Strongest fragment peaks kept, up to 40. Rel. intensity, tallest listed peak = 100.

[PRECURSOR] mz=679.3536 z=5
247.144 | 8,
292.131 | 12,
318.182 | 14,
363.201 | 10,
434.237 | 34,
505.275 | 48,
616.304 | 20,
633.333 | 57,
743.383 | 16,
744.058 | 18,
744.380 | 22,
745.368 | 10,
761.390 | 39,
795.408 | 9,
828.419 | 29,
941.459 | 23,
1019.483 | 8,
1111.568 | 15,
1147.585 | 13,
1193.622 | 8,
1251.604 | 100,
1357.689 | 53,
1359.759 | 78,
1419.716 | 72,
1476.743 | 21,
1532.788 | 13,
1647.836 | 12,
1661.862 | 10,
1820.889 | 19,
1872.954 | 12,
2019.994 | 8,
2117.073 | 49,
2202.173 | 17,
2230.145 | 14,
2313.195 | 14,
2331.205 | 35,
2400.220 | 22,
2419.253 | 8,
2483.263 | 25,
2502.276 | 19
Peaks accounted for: 363.20 [y3 +STR]; 434.24 [y4 +A]; 505.28 [y5 +A]; 633.33 [y6 +Q]; 761.39 [y7 +Q]; 292.13 [b2 +YQ]; 1019.48 [b8]; 1147.59 [b9 +K]; 1647.84 [b14]; 1872.95 [b17 +PGA]; 2117.07 [b19 +PF]; 2230.15 [b20 +I]; 744.06 [b20+++]; 2331.21 [b21 +T]; 616.30 [y6-NH3]; 743.38 [y7-H2O]; 2313.20 [b21-H2O]; 2400.22 [b22-H2O]; 2502.28 [b23-NH3]; 2202.17 [a20]
Match: YQVLDREDKPTSSKPGAPFITSTLQQAASTR 0.90
Elemental formula: C147H238N42O50 | Calculated mass: 3391.7372 Da | Precursor mass error: -1.6 ppm | Share of listed intensity explained: 46% | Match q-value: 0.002 | Protein: DNA topoisomerase 1 (topA, A0ABD0BXG8) | Order not shown by the fragments: Y1-Q2, V3-D8, P10-K14, P15-A17, P18-F19, S22-L24, S29-R31

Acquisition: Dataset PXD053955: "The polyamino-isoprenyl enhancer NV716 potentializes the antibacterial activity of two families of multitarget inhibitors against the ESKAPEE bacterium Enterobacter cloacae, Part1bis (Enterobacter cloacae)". The biological source of the sample is Enterobacter cloacae. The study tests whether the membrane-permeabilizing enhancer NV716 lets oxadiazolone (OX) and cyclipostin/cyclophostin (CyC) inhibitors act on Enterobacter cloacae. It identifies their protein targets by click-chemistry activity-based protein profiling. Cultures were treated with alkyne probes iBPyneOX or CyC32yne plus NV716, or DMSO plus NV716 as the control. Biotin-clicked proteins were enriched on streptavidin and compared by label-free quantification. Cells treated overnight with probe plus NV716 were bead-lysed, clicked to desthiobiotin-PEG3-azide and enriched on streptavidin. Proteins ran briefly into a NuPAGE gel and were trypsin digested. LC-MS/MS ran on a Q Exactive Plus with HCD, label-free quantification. The sample: strain: ATCC 23355; material: cell lysate; extract: streptavidin enrichment of click-labelled proteins. Enzyme: trypsin. Measured on Q Exactive Plus. Processing: isotope clusters collapsed and converted to charge 1; other peaks left as measured.